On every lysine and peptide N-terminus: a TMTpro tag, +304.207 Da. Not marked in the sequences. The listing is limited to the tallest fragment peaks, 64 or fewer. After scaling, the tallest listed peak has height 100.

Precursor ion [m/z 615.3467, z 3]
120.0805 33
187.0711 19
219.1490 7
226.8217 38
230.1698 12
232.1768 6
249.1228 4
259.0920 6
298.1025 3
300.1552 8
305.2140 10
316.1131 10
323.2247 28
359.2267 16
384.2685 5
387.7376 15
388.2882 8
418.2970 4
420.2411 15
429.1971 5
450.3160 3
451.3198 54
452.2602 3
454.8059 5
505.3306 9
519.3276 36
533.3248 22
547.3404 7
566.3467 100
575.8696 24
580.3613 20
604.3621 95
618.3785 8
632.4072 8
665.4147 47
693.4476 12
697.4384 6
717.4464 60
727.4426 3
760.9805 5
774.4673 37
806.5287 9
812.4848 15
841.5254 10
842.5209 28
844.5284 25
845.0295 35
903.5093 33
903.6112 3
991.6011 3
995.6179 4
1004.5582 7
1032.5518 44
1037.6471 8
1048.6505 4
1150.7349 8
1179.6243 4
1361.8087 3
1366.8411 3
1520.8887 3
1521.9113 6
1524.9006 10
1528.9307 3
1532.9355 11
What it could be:
  DIALGEEFVN[+0.9840]K (99%)
Mods: deamidation on N10
Formula: C71[13C]14H136N14[15N]4O26
Monoisotopic mass: 1843.0224 Da
Mass error: -2.3 ppm
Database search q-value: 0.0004
Precursor neutral mass: 1843.018 Da
Stretches of unproven order: none
Assignments:
y2	566.3467
b3	604.3621
b4	717.4464
y1	451.3198
y3	665.4147
b7	1032.5518
b5	774.4673
b6	903.5093
immonium F	120.0805
b2	533.3248
internal GE	187.0711
y4	812.4848
b1	420.2411
tag ion	305.2140
internal GEE	316.1131
a2	505.3306
internal LGE	300.1552
a7	1004.5582
internal EE	259.0920
internal LGEE	429.1971
b8	1179.6243
internal GEE-H2O	298.1025

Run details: Digestion was done with trypsin. The experiment used Orbitrap Fusion Lumos as its mass spectrometer.